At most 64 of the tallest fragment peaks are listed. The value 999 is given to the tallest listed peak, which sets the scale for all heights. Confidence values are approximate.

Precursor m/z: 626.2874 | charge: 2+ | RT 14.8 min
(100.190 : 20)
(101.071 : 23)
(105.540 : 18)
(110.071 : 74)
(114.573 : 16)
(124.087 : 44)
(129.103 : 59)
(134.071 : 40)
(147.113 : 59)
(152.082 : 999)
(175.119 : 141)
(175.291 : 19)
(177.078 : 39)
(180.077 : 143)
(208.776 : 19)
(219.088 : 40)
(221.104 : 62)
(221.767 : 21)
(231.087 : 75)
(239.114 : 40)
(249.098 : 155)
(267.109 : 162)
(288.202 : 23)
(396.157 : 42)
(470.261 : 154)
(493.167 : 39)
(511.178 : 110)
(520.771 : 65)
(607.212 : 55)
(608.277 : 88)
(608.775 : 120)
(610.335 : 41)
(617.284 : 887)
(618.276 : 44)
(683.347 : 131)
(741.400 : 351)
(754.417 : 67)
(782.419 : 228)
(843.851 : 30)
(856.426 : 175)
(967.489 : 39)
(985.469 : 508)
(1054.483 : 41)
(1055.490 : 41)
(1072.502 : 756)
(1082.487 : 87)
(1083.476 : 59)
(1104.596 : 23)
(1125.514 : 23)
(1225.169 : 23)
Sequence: [Acetyl]-HSEDNPNQIR - 99%
Elemental formula: C50H78N18O20
Precursor mass error: -3.0 ppm
Share of listed intensity explained: 73%
Cleavages seen: 6 of 9
Protein's organism: Homo sapiens
Peaks accounted for: 152.08 = a1+ | 617.28 = precursor-H2O++ | 1072.50 = y9+ | 985.47 = y8+ | 741.40 = y6+ | 856.43 = y7+ | 267.11 = b2+ | 249.10 = b2-H2O+ | 180.08 = b1+ | 175.12 = y1+ | 511.18 = b4+ | 110.07 = H immonium | 607.21 = b5-H2O+ | 1055.49 = y9-H2O+ isotope | 610.34 = y5-NH3+ | 1054.48 = y9-H2O+ | 239.11 = a2+ | 493.17 = b4-H2O+ | 288.20 = y2+ | 101.07 = Q immonium

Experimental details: Species: Homo sapiens. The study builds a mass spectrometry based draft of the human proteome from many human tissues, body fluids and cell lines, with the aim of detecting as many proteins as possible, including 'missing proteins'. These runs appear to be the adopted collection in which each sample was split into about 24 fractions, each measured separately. Digested with trypsin. Fragmentation: HCD.